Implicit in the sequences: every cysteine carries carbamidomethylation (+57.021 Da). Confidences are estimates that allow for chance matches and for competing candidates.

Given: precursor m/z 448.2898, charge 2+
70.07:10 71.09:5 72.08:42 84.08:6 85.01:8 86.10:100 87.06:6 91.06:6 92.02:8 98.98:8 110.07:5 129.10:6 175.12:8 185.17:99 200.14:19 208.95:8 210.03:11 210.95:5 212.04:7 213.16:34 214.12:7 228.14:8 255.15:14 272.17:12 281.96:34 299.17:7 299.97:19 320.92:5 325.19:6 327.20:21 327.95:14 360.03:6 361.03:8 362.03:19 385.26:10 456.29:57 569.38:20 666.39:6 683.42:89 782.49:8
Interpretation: LVNIALPR (prob. 0.99)
PTMs: none
Chemical formula: C41H74N12O10
Theoretical neutral mass: 894.5651 Da
Mass error: -0.0 ppm
Explained intensity: 75%
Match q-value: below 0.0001
Residues whose order the peaks leave open: none
Peaks accounted for:
- y1, 175.12
- y2, 272.17
- y3, 385.26
- y4, 456.29
- y5, 569.38
- y6, 683.42
- y7, 782.49
- b2, 213.16
- b3, 327.20
- y2-17, 255.15
- y6-17, 666.39
- a2, 185.17
- internal NI-28, 200.14
- internal VN, 214.12
- internal NI, 228.14
- internal NIA, 299.17
- P immonium, 70.07
- V immonium, 72.08
- L/I immonium, 86.10
- N immonium, 87.06

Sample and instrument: Protein digestion was performed with trypsin. Spectra were acquired on Q Exactive.